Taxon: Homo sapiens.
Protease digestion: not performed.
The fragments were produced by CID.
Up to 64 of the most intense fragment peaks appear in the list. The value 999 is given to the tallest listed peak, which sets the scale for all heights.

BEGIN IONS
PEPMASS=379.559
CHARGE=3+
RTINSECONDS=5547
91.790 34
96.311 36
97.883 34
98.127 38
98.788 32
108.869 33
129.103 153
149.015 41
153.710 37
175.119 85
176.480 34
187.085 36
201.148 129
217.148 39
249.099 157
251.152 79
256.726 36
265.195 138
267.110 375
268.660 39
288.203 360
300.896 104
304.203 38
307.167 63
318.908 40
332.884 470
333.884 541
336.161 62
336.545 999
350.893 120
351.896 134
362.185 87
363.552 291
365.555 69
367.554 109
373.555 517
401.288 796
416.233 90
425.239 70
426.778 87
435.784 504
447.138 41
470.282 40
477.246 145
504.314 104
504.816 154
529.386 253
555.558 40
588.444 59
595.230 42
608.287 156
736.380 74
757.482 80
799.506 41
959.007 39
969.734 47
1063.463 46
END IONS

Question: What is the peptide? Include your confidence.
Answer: [Acetyl]-SHLPMKLLR, probability 0.99

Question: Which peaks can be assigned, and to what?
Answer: 175.119 is y1, 201.148 is y3 2+, 249.099 is b2-H2O, 251.152 is int. HL, 265.195 is y4 2+, 267.110 is b2, 288.203 is y2, 336.545 is y8 3+, 362.185 is b3-H2O, 373.555 is parent-H2O 3+, 401.288 is y3, 416.233 is b7-H2O 2+, 425.239 is b7 2+, 435.784 is y7 2+, 470.282 is int. LPMK, 477.246 is b4, 504.314 is y8 2+, 529.386 is y4, 608.287 is b5, 736.380 is b6, 757.482 is y6